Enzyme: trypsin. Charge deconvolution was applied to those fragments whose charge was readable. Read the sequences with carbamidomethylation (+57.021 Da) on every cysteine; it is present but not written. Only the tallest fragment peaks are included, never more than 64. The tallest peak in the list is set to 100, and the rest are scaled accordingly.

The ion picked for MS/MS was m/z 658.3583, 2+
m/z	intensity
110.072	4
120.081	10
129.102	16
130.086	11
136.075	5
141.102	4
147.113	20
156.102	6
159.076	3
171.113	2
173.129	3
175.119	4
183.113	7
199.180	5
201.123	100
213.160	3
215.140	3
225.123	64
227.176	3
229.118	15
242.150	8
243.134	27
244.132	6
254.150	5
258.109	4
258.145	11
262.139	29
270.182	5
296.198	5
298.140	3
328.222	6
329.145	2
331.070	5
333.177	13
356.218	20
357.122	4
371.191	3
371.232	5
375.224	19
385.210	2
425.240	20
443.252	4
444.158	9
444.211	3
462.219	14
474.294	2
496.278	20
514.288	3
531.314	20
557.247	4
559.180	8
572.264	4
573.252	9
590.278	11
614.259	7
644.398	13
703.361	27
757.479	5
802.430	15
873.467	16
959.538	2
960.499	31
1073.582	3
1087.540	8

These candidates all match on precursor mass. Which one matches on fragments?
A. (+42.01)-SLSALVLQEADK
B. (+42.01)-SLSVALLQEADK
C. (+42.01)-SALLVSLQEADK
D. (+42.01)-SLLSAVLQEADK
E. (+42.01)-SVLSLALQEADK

D, (+42.01)-SLLSAVLQEADK.

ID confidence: confident, 99%
Peak assignments:
* 147.113 = y1+
* 262.139 = y2+
* 333.177 = y3+
* 462.219 = y4+
* 590.278 = y5+
* 703.361 = y6+
* 802.430 = y7+
* 873.467 = y8+
* 960.499 = y9+
* 1073.582 = y10+
* 243.134 = b2+
* 356.218 = b3+
* 443.252 = b4+
* 514.288 = b5+
* 129.102 = y1-H2O+
* 130.086 = y1-NH3+
* 244.132 = y2-H2O+
* 444.211 = y4-H2O+
* 572.264 = y5-H2O+
* 573.252 = y5-NH3+
* 225.123 = b2-H2O+
* 425.240 = b4-H2O+
* 496.278 = b5-H2O+
* 215.140 = a2+
* 328.222 = a3+
* 159.076 = int. SA
* 171.113 = int. AV
* 173.129 = int. LS-CO
* 183.113 = int. LS-H2O
* 199.180 = int. LL-CO
* 201.123 = int. LS
* 213.160 = int. VL
* 227.176 = int. LL
* 242.150 = int. LQ
* 258.109 = int. QE
* 258.145 = int. SAV
* 329.145 = int. QEA
* 371.191 = int. LQE